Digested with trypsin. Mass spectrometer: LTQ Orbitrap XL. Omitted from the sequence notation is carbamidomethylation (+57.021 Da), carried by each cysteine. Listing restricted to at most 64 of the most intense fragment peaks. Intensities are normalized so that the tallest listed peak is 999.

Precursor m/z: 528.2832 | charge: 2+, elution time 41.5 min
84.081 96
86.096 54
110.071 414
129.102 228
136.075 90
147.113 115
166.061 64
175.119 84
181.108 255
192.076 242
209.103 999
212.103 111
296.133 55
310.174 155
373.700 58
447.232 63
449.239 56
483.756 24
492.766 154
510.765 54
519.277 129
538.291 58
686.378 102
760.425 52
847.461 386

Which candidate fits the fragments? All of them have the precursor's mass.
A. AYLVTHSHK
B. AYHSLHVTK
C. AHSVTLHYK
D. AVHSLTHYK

Candidate C. Series b and y, matched ions: 2 for A, 2 for B, 9 for C and 5 for D.

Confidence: 0.99
Ion assignments: immonium K-NH3 84.081, immonium L/I 86.096, immonium H 110.071, y1-H2O 129.102, immonium Y 136.075, y1 147.113, a2 181.108, b2 209.103, b3 296.133, y2 310.174, b7 2+ 373.700, y3 447.232, y8-H2O 2+ 483.756, y8 2+ 492.766, p-H2O 2+ 519.277, y6 760.425, y7 847.461